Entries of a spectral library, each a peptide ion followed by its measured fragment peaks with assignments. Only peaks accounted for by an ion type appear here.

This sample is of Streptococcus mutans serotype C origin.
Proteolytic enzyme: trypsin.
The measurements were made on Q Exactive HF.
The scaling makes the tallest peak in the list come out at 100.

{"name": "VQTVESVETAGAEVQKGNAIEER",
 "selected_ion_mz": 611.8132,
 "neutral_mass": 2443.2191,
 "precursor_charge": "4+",
 "msms": [[788.389,100,"y(7)"],[201.123,82,"int TV"],[173.128,60,"int TV-CO"],[916.493,58,"y(8)"],[700.862,57,"y(13)(2+)"],[228.134,54,"b(2)"],[1044.542,54,"y(9)"],[304.160,49,"y(2)"],[258.108,35,"int GAE"],[626.314,33,"b(6)-H2O"],[211.107,27,"b(2)-NH3"],[329.181,26,"b(3)"],[175.119,26,"y(1)"],[786.900,17,"y(15)(2+)"],[736.371,17,"y(14)(2+)"],[230.114,15,"int QT"],[842.427,14,"y(16)-H2O(2+)"],[1143.598,13,"y(10)"],[312.156,12,"b(3)-NH3"],[311.172,12,"b(3)-H2O"],[557.291,12,"b(5)"],[636.830,11,"y(11)(2+)"],[644.321,9,"b(6)"],[357.173,9,"int EVQ"],[229.119,9,"int VE"],[627.824,9,"y(11)-H2O(2+)"],[173.091,9,"int TA"]]}
ID confidence: 99%